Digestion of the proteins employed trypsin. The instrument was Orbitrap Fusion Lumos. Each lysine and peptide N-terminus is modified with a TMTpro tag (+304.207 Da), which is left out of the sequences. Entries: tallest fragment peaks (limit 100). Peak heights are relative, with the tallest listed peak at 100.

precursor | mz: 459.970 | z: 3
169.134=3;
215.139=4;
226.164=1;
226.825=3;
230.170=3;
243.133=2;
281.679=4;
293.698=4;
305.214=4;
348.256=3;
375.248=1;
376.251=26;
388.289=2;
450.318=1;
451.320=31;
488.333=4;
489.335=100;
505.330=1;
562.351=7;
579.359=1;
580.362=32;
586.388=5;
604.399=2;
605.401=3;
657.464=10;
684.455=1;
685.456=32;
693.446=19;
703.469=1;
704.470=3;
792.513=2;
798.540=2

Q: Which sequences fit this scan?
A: ALPVLEK
Estimated confidence: near certain

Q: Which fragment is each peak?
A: {"451.320": "y1", "226.164": "y1 2+", "580.362": "y2", "693.446": "y3", "792.513": "y4", "376.251": "b1", "489.335": "b2", "586.388": "b3", "685.456": "b4", "798.540": "b5", "562.351": "y2-H2O", "281.679": "y2-H2O 2+", "348.256": "a1", "657.464": "a4", "215.139": "int. LE-CO", "243.133": "int. LE", "305.214": "tag ion"}

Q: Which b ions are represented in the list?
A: b1, b2, b3, b4 and b5.

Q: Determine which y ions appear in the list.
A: y1, y2, y3 and y4.

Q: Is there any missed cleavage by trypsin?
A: The peptide contains none.